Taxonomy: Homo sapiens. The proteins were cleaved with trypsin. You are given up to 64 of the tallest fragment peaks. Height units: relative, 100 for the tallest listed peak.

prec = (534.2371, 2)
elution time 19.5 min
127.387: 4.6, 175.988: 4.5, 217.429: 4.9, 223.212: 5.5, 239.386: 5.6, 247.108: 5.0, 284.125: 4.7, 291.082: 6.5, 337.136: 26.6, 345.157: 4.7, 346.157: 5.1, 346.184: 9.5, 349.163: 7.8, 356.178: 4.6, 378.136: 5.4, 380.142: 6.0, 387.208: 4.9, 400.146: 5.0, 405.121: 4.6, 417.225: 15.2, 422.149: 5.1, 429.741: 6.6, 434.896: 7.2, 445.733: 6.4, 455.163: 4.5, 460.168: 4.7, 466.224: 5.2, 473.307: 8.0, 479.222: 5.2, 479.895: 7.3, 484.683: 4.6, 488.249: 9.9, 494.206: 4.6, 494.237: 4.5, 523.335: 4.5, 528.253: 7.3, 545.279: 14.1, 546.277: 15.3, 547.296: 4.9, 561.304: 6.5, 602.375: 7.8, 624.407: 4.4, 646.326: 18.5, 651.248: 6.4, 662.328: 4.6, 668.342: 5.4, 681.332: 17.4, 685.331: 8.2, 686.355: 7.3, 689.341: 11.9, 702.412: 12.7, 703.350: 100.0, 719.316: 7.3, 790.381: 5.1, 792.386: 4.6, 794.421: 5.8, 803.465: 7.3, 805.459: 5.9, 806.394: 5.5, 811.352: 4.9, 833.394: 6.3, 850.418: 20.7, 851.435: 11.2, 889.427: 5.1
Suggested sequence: [Carbamidomethyl]-C[Carbamidomethyl]FGTGAAGNR
Estimated probability: 90%
Elemental formula: C42H66N16O15S
Calculated mass: 1066.4614 Da
Precursor error: -1.7 ppm
Explained intensity: 42%
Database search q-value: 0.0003
Protein: DNA-dependent protein kinase catalytic subunit (PRKDC, P78527)
Position in protein: 1312-1321
Species: Homo sapiens
Neutral mass: 1066.460 Da
Stretches of unproven order: G5-A6, G8-R10
Labelled peaks:
127.387: 4.6 = none, 175.988: 4.5 = none, 217.429: 4.9 = none, 223.212: 5.5 = none, 239.386: 5.6 = none, 247.108: 5.0 = none, 284.125: 4.7 = none, 291.082: 6.5 = none, 337.136: 26.6 = a2, 345.157: 4.7 = none, 346.157: 5.1 = none, 346.184: 9.5 = y3, 349.163: 7.8 = none, 356.178: 4.6 = none, 378.136: 5.4 = none, 380.142: 6.0 = none, 387.208: 4.9 = none, 400.146: 5.0 = none, 405.121: 4.6 = none, 417.225: 15.2 = y4, 422.149: 5.1 = b3, 429.741: 6.6 = none, 434.896: 7.2 = none, 445.733: 6.4 = none, 455.163: 4.5 = none, 460.168: 4.7 = none, 466.224: 5.2 = none, 473.307: 8.0 = none, 479.222: 5.2 = none, 479.895: 7.3 = none, 484.683: 4.6 = none, 488.249: 9.9 = none, 494.206: 4.6 = none, 494.237: 4.5 = none, 523.335: 4.5 = none, 528.253: 7.3 = y6-NH3, 545.279: 14.1 = y6, 546.277: 15.3 = none, 547.296: 4.9 = none, 561.304: 6.5 = none, 602.375: 7.8 = none, 624.407: 4.4 = none, 646.326: 18.5 = y7, 651.248: 6.4 = b6, 662.328: 4.6 = none, 668.342: 5.4 = none, 681.332: 17.4 = none, 685.331: 8.2 = y8-H2O, 686.355: 7.3 = none, 689.341: 11.9 = none, 702.412: 12.7 = none, 703.350: 100.0 = y8, 719.316: 7.3 = none, 790.381: 5.1 = none, 792.386: 4.6 = none, 794.421: 5.8 = none, 803.465: 7.3 = none, 805.459: 5.9 = none, 806.394: 5.5 = none, 811.352: 4.9 = none, 833.394: 6.3 = y9-NH3, 850.418: 20.7 = y9, 851.435: 11.2 = none, 889.427: 5.1 = none